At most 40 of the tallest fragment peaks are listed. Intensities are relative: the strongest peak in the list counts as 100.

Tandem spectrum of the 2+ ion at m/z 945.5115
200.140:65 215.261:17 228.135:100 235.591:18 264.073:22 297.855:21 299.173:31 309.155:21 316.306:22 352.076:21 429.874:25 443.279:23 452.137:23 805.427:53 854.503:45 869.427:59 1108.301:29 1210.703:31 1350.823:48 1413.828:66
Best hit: NLANPTALLLSSIM[Oxidation]M[Oxidation]LR - 0.60; something unlisted - 0.40
Precursor neutral mass: 1889.008 Da
Annotation:
a2: 200.140
b2: 228.135
b3: 299.173
y7-CH4SO: 805.427
y7: 869.427

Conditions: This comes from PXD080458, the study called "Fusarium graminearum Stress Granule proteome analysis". The sample comes from Fusarium graminearum. Experimental condition: extract: stress granule-enriched fraction. The enzyme used for digestion was trypsin. The peptides were measured on Q Exactive.